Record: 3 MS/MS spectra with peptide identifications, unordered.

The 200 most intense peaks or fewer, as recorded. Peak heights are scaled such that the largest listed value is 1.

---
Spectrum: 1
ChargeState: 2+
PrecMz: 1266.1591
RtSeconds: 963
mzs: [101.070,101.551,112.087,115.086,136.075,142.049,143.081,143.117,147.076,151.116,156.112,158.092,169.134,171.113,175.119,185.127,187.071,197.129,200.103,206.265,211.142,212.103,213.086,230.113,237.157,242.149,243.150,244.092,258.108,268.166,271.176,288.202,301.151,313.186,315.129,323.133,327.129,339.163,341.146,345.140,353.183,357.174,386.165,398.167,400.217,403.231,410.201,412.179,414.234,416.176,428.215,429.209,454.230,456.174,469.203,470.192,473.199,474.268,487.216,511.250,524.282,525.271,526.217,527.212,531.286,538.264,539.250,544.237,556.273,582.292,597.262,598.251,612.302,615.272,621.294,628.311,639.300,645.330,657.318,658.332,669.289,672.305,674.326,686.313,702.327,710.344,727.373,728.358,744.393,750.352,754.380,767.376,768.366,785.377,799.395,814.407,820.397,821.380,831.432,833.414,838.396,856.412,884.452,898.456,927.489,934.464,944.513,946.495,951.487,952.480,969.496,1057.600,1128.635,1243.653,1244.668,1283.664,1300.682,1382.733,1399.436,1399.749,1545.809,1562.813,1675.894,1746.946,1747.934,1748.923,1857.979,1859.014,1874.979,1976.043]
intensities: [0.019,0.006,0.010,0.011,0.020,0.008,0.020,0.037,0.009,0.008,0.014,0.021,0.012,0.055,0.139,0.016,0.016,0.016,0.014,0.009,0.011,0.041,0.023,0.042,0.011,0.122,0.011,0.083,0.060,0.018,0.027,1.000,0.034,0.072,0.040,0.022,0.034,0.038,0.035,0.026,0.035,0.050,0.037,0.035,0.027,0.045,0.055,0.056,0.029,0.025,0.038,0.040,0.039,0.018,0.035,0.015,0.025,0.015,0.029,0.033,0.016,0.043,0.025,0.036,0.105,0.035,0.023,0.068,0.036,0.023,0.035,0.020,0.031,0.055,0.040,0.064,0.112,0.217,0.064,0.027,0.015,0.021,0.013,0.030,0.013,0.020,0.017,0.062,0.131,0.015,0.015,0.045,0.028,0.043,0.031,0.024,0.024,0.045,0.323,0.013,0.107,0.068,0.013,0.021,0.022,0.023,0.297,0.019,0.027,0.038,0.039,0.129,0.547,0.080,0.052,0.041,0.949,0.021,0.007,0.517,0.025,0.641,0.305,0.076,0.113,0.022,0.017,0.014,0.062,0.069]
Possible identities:
* GLAADQTQALYVGDAILSVNGADLR (confidence 99%)
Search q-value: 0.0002
Marked peaks: 288.202 (y2); 1300.682 (y13); 1562.813 (y15); 1128.635 (y11); 1399.749 (y14); 831.432 (y8); 1675.894 (y16); 944.513 (y9); 645.330 (y6); 175.119 (y1); 744.393 (y7); 1057.600 (y10); 242.149 (b3); 1747.934 (y17 M+1); 639.300 (b7-H2O); 838.396 (b9-H2O); 531.286 (y5); 244.092 (internal DQ); 1243.653 (y12); 1746.946 (y17); 313.186 (b4); 1976.043 (y19); 856.412 (b9); 657.318 (b7); 628.311 (y6-NH3); 1874.979 (y18); 258.108 (internal AAD); 410.201 (b5-H2O); 171.113 (b2); 357.174 (internal GDAI); 767.376 (b8-H2O); 403.231 (y3); 785.377 (b8); 230.113 (internal QT); 1283.664 (y13-NH3); 212.103 (internal QT-H2O); 315.129 (internal ADQ); 429.209 (internal QTQA); 969.496 (b10); 428.215 (b5); 952.480 (b10-NH3); 143.117 (a2); 386.165 (internal AADQ); 556.273 (b6); 538.264 (b6-H2O); 327.129 (internal DQT-H2O); 301.151 (internal TQA); 414.234 (internal TQAL); 951.487 (b10-H2O); 400.217 (a5); 271.176 (y2-NH3); 345.140 (internal DQT); 416.176 (internal ADQT); 473.199 (internal DQTQ); 814.407 (y8-NH3); 539.250 (b6-NH3); 1748.923 (y17 M+2); 927.489 (y9-NH3); 158.092 (y1-NH3); 1382.733 (y14-NH3); 143.081 (internal AA); 136.075 (immonium Y); 101.070 (immonium Q); 1857.979 (y18-NH3); 727.373 (y7-NH3); 185.127 (internal LA); 187.071 (internal AD); 474.268 (y4); 200.103 (internal QA); 243.150 (b3 M+1); 115.086 (internal AA-CO); 112.087 (immonium R-NH3)

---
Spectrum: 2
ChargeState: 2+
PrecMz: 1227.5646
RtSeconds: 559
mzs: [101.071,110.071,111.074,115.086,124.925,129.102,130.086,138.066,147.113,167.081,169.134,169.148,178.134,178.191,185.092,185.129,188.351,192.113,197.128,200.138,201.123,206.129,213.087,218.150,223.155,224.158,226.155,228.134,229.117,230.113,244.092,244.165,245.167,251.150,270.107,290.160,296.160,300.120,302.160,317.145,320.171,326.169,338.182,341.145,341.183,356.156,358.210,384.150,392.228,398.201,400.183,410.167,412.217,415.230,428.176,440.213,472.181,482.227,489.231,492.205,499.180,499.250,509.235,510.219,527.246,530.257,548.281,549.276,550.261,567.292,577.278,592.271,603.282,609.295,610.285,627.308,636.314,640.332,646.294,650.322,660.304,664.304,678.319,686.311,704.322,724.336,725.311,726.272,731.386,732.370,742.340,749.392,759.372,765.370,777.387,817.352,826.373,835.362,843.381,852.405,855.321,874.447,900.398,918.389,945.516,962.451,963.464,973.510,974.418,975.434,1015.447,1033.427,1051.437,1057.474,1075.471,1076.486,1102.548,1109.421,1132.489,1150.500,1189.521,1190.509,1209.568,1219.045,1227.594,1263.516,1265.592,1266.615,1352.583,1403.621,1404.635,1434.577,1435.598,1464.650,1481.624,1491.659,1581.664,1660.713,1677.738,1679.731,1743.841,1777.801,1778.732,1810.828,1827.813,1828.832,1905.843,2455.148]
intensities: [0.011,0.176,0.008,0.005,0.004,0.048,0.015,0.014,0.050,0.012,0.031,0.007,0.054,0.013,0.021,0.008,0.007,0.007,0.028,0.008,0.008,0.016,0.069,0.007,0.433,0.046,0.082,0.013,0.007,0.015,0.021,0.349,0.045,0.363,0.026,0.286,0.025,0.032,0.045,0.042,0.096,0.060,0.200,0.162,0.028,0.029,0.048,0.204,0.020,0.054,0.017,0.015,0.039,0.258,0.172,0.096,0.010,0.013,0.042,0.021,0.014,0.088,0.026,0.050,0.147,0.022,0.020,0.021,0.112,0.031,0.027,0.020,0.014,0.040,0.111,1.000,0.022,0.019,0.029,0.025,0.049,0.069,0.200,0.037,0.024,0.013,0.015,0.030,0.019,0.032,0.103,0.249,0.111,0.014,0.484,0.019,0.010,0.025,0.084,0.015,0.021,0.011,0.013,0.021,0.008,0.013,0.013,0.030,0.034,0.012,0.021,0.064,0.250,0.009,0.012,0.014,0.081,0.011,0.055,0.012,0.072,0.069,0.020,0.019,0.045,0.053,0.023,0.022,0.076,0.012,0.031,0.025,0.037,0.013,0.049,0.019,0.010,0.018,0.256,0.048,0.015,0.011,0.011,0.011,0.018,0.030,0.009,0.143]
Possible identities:
* HISPDQVPVEYGGTMTDPDGNPK (confidence 99%)
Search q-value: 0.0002
Marked peaks: 627.308 (y6); 777.387 (b7); 223.155 (a2); 251.150 (b2); 244.165 (y2); 415.230 (y4); 1677.738 (y16); 749.392 (a7); 384.150 (internal PDGN); 678.319 (b6); 338.182 (b3); 110.071 (immonium H); 428.176 (internal SPDQ); 341.145 (internal PDQ); 550.261 (b5); 759.372 (b7-H2O); 610.285 (y6-NH3); 742.340 (y7); 440.213 (internal PDQV); 320.171 (b3-H2O); 843.381 (y8); 226.155 (y2-H2O); 1102.548 (b10); 1352.583 (y13); 1189.521 (y12); 213.087 (internal PD); 326.169 (internal PVE); 1132.489 (y11); 398.201 (y4-NH3); 147.113 (y1); 1481.624 (y14); 660.304 (b6-H2O); 358.210 (y3); 129.102 (y1-H2O); 224.158 (a2 M+1); 245.167 (y2 M+1); 489.231 (internal PVEY); 609.295 (y6-H2O); 974.418 (y9); 300.120 (internal SPD); 169.134 (internal VP-CO); 973.510 (b9); 197.128 (internal VP); 341.183 (y3-NH3); 270.107 (internal PDG); 650.322 (a6); 530.257 (y5); 244.092 (internal DQ); 185.092 (internal SP); 1219.045 (precursor-NH3++); 1827.813 (b17); 1660.713 (y16-NH3); 130.086 (y1-NH3); 725.311 (y7-NH3); 228.134 (internal QV); 167.081 (internal SP-H2O); 1075.471 (y10); 101.071 (immonium Q); 874.447 (b8); 111.074 (immonium H M+1); 945.516 (a9); 200.138 (internal QV-CO); 201.123 (internal IS); 229.117 (internal VE)

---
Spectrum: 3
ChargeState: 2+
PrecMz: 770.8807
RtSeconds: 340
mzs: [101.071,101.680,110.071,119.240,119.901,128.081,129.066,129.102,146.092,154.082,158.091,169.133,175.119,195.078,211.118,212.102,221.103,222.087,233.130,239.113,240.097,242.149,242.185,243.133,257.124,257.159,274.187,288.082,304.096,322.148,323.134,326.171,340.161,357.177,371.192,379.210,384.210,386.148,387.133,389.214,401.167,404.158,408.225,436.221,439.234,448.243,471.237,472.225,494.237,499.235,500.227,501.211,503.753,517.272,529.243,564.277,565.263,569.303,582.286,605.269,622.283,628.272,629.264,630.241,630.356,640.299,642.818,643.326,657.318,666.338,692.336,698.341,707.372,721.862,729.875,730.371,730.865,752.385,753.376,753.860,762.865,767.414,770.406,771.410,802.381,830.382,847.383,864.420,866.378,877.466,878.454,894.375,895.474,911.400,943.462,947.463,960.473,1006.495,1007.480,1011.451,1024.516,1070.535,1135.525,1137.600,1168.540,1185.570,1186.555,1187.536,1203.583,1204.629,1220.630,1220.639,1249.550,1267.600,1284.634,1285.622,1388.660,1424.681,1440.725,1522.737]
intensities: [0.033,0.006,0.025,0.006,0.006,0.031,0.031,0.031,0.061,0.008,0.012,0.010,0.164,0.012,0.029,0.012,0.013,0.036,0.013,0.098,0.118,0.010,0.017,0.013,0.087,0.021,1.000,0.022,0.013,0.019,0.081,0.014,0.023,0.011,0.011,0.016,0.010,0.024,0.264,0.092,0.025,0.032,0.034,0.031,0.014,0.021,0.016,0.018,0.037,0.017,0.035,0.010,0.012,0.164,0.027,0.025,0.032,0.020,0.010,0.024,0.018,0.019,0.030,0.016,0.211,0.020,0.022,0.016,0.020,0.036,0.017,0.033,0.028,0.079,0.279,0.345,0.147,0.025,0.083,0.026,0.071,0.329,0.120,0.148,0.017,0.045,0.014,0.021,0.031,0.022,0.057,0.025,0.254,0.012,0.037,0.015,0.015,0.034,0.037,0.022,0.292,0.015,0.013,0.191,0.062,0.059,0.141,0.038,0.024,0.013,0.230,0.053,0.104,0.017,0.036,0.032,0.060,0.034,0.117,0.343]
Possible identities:
* QQM(ox)LEQHLQDVR (confidence 99%)
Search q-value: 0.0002
Marked peaks: 274.187 (y2); 767.414 (y6); 1024.516 (y8); 387.133 (b3-NH3); 895.474 (y7); 630.356 (y5); 1137.600 (y9); 517.272 (y4); 175.119 (y1); 240.097 (b2-NH3); 1249.550 (b10-H2O); 239.113 (b2-H2O); 389.214 (y3); 257.124 (b2); 878.454 (y7-NH3); 1220.639 (y10-CH4SO); 494.237 (internal HLQD); 1284.634 (y10); 101.071 (a1); 698.341 (y11-NH3++); 404.158 (b3); 629.264 (b5-NH3); 110.071 (immonium H); 894.375 (b7-NH3); 386.148 (b3-H2O); 340.161 (b3-CH4SO); 877.466 (y7-H2O); 642.818 (y10++); 448.243 (y7++); 257.159 (y2-NH3); 569.303 (y9++); 628.272 (b5-H2O); 499.235 (b4-H2O); 1267.600 (y10-NH3); 379.210 (internal QHL); 439.234 (y7-H2O++); 243.133 (internal LE); 1135.525 (b9-NH3); 911.400 (b7); 158.091 (y1-NH3); 503.753 (y8-H2O++); 371.192 (internal LEQ); 357.177 (internal LQD); 384.210 (y6++); 242.149 (internal LQ); 582.286 (b5-CH4SO)

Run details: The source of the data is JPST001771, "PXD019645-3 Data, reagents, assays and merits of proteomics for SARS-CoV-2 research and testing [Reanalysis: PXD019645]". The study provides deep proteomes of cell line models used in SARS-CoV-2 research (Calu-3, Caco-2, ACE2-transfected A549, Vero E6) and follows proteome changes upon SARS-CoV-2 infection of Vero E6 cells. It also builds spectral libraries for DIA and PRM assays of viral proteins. The peptides come from proteins digested with trypsin. The instrument in this experiment was Orbitrap Fusion Lumos.